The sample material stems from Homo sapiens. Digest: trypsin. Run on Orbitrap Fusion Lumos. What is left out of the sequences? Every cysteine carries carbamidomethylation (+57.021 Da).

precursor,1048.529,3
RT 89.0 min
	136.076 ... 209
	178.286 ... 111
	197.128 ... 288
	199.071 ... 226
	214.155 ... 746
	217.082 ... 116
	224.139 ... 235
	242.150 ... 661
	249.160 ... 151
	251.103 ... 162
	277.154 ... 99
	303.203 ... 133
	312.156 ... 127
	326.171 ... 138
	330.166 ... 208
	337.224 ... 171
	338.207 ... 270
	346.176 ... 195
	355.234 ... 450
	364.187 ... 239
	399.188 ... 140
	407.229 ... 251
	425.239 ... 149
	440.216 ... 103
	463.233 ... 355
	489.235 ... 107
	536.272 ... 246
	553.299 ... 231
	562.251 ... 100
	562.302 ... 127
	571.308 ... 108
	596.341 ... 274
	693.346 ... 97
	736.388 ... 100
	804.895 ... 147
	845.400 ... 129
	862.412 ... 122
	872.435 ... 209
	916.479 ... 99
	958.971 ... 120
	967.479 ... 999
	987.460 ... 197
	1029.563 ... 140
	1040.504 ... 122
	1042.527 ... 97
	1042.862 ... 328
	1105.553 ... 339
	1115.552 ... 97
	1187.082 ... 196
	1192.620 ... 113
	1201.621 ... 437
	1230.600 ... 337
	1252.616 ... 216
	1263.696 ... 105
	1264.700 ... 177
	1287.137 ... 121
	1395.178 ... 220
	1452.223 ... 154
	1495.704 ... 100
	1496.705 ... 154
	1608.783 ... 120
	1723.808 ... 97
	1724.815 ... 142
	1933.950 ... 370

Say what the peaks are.
303.203: y3+ +GVK
463.233: y4+ +C
562.302: y5+ +V
872.435: y7+ +YF
987.460: y8+ +D
1115.552: y9+ +K
1252.616: y10+ +H
1495.704: y12+ +NE
1608.783: y13+ +L
804.895: y13++
1723.808: y14+ +D
862.412: y14++
1933.950: y16+ +PI
967.479: y16++
1105.553: y18++ +IY
1187.082: y19++ +Y
1230.600: y20++ +S
1287.137: y21++ +L
1395.178: y23++ +SE
242.150: b2+ +QL
355.234: b3+ +L
571.308: b5+ +SE
958.971: y16-NH3++
1040.504: y17-NH3++
224.139: b2-H2O+
337.224: b3-H2O+
338.207: b3-NH3+
425.239: b4-NH3+
553.299: b5-H2O+
916.479: b8-H2O+
1029.563: b9-H2O+
1192.620: b10-H2O+
214.155: a2+
1042.527: parent-H2O+++
1042.862: parent-NH3+++
199.071: SE-H2O internal
217.082: SE internal
249.160: YI-CO internal
251.103: SY internal
277.154: YI internal
312.156: LSE-H2O internal
326.171: PID internal
330.166: LSE internal
346.176: LSY-H2O internal
364.187: LSY internal
440.216: YIY internal
489.235: YPID internal
136.076: immonium Y
1496.705: y12+ isotope
1724.815: y14+ isotope

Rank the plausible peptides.
QLLSELSYIYPIDLNEHKDYFVCGVK
Probability correct: 0.99

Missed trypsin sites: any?
Number missed: 1, directly after K18.